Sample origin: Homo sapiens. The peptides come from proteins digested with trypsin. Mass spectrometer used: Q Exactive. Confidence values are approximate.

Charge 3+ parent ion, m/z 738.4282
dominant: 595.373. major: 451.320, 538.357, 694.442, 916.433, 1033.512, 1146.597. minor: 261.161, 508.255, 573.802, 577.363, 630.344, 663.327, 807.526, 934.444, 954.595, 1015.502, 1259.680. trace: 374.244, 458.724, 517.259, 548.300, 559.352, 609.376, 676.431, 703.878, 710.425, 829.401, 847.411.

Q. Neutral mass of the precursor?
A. It is 2212.263 Da, since (m/z − 1.00728) × 3 gives that value.

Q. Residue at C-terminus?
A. Lysine, written K.

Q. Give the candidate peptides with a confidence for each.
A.
#1 (+304.21)-ENDPSSVLLFLVGSK(+304.21) [0.99]

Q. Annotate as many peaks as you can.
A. y1 (451.320) | y2 (538.357) | y3 (595.373) | y4 (694.442) | y5 (807.526) | y6 (954.595) | b2 (548.300) | b3 (663.327) | b5 (847.411) | b6 (934.444) | b7 (1033.512) | b8 (1146.597) | b9 (1259.680) | y3-H2O (577.363) | y4-H2O (676.431) | b5-H2O (829.401) | b6-H2O (916.433) | b7-H2O (1015.502) | internal LF (261.161) | internal LLF (374.244)